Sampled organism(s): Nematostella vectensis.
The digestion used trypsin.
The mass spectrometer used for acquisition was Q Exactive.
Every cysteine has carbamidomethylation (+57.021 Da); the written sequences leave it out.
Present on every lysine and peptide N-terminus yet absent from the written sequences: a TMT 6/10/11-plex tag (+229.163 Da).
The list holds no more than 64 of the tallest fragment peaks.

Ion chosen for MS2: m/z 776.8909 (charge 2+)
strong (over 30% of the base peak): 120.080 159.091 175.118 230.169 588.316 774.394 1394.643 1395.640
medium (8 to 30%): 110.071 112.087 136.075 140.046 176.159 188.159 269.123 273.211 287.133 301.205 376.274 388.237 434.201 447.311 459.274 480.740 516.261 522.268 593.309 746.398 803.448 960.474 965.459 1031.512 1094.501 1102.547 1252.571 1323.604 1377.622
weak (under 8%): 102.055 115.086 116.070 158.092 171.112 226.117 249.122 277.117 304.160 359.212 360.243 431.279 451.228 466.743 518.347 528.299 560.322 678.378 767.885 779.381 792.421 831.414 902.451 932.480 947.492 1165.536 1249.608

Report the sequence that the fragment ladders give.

The precursor ion (m/z 776.8909, charge 2+) has a neutral mass of 1551.767 Da.

y ladder as read from the C-terminus, with water plus a proton (19.018) as the base:
y1 175.118: +156.100 = R
y2 304.160: +129.042 = E
y3 451.228: +147.068 = F
y4 522.268: +71.040 = A
y6 779.381: +257.113 = a gap that may be A + W, or E + Q (this step gives no order)
y7 965.459: +186.078 = W
y8 1094.501: +129.042 = E
y9 1165.536: +71.035 = A
y10 1252.571: +87.035 = S
The last y ion falls 300.20 short of MH+, which corresponds to A with the terminal +229.16

The b ions, taken from the N-terminus, build up from a proton (1.007):
b1 301.205: +300.198 = A with the terminal +229.16
b2 388.237: +87.032 = S
b3 459.274: +71.037 = A
b4 588.316: +129.042 = E
b5 774.394: +186.078 = W
b6 960.474: +186.080 = W
b7 1031.512: +71.038 = A
b8 1102.547: +71.035 = A
b9 1249.608: +147.061 = F
Step from the last b ion to MH+ less water: 285.16 = a gap that may be E + R, or V + W (this step gives no order)

Match: ASAEWWAAFER, calculated mass 1551.767 Da.

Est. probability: 0.99
Peak labels:
mz,ion
175.118,y1 +R
304.160,y2 +E
451.228,y3 +F
522.268,y4 +A
779.381,y6 +WA
965.459,y7 +W
1094.501,y8 +E
1165.536,y9 +A
1252.571,y10 +S
301.205,b1 +A
388.237,b2 +S
459.274,b3 +A
588.316,b4 +E
774.394,b5 +W
960.474,b6 +W
1031.512,b7 +A
1102.547,b8 +A
1249.608,b9 +F
158.092,y1-NH3
287.133,y2-NH3
434.201,y3-NH3
273.211,a1
360.243,a2
431.279,a3
560.322,a4
746.398,a5
932.480,a6
767.885,precursor-H2O(2+)
249.122,internal FE-CO
277.117,internal FE
102.055,immonium E
112.087,immonium R-NH3
120.080,immonium F
159.091,immonium W
230.169,intact tag